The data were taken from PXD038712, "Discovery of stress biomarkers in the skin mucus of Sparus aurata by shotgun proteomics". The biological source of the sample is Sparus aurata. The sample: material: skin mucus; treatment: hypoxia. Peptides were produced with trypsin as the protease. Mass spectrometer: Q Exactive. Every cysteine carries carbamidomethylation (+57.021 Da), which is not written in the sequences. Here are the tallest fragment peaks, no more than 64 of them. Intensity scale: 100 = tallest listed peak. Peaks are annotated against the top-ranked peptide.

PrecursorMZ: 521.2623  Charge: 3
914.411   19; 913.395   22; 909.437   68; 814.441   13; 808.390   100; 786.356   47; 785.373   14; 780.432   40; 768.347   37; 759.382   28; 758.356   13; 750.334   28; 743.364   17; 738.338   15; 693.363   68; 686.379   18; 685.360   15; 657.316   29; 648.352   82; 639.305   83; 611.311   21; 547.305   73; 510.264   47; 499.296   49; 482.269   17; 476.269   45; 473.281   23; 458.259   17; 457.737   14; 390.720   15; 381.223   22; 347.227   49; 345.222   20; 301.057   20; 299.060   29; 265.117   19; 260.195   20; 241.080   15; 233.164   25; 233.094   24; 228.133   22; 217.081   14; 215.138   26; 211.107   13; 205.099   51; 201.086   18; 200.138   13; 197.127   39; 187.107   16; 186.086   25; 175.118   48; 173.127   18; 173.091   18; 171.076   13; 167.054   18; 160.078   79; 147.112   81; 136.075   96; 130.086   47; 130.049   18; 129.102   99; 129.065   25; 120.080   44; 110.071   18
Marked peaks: 147.112 y1 +K; 260.195 y2 +I; 347.227 y3 +S; 476.269 y4 +E; 547.305 y5 +A; 648.352 y6 +T; 657.316 b5; 786.356 b6 +E; 914.411 b7 +Q; 129.102 y1-H2O; 130.086 y1-NH3; 458.259 y4-H2O; 759.382 y7-NH3; 381.223 b3-H2O; 510.264 b4-H2O; 639.305 b5-H2O; 768.347 b6-H2O; 215.138 a2
Top candidate: ELREEEQTAESIK (99%)
Modified residues: none
Chemical formula: C64H108N18O27
Calculated monoisotopic mass: 1560.7631 Da
Precursor mass error: +1.2 ppm
Intensity explained: 39%
Bonds covered: 8 of 12
Protein match: DNA replication licensing factor MCM6 (MCM6, A0A671TUN1)
Location: 316-328
Protein's organism: Sparus aurata
Likely co-fragmented peptide: MTDGYQGIR, 2+, precursor 520.75. Ions: 175.118 y1; 233.094 b2; 345.222 y3; 473.281 y4; 693.363 y6; 808.390 y7; 909.437 y8